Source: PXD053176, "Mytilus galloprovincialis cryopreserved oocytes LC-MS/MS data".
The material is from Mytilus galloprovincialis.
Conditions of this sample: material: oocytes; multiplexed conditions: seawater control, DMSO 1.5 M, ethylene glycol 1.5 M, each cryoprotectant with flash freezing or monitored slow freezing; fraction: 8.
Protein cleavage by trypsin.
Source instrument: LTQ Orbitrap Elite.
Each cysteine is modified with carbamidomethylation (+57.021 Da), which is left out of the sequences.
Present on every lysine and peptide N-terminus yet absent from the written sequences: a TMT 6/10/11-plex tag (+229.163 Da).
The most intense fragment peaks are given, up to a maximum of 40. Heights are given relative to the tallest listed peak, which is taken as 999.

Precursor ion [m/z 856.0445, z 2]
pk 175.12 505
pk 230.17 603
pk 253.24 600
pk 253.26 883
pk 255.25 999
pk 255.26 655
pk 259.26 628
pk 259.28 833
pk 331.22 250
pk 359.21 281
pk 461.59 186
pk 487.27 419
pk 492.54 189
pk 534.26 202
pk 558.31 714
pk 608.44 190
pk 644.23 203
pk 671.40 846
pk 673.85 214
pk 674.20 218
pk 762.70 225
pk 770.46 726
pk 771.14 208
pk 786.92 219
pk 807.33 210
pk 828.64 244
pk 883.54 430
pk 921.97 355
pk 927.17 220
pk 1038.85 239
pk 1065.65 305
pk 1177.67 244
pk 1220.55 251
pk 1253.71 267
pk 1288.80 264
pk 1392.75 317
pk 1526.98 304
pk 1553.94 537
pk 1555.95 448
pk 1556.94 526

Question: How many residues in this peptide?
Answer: Number of residues: 13.

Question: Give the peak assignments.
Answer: 175.12 [y1]; 359.21 [b1]; 487.27 [b2]; 558.31 [b3]; 671.40 [b4]; 770.46 [b5]; 883.54 [b6]; 1065.65 [b8-H2O]; 331.22 [a1]; 230.17 [tag ion]

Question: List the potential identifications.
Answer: EQALVLLSVLIQR [0.99]

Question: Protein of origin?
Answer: Vitellogenin (MGAL_10B083961, A0A8B6F3S5), residues 1549 to 1561.